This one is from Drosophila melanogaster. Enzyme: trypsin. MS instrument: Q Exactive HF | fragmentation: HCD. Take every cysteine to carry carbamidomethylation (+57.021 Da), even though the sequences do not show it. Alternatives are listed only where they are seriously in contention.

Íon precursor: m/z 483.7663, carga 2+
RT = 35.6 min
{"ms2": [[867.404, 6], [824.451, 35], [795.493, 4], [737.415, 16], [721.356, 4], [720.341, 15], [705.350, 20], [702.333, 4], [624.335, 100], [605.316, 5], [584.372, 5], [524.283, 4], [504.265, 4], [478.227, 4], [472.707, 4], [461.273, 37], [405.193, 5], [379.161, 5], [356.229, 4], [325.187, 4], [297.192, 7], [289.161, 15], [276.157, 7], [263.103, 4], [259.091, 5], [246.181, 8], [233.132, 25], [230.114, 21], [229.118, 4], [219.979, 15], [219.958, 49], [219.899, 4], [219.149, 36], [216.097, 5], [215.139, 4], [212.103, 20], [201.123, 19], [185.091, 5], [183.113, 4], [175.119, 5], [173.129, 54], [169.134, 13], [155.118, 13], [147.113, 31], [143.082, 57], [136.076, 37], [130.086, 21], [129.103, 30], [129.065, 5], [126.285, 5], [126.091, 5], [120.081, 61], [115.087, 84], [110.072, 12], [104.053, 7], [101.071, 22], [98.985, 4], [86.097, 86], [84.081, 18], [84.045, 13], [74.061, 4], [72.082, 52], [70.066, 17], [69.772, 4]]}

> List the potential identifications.
  AASLYSQVK (confidence 0.99)

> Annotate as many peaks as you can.
72.082 = V immonium | 84.045 = Q-NH3 immonium | 84.081 = K-NH3 immonium | 86.097 = L/I immonium | 101.071 = Q immonium | 115.087 = a2 | 129.103 = y1-H2O | 130.086 = y1-NH3 | 136.076 = Y immonium | 143.082 = b2 | 147.113 = y1 | 173.129 = int(SL-CO) | 183.113 = int(SL-H2O) | 201.123 = int(SL) | 212.103 = b3-H2O | 216.097 = int(SQ) | 230.114 = b3 | 246.181 = y2 | 325.187 = b4-H2O | 356.229 = y3-H2O | 379.161 = int(YSQ) | 461.273 = y4 | 478.227 = int(YSQV) | 624.335 = y5 | 721.356 = b7 | 737.415 = y6 | 824.451 = y7
Looks chimeric with: VFDTVEEK (2+), giving 276.157 = y2 | 504.265 = y4 | 605.316 = y5 | 720.341 = y6 | 867.404 = y7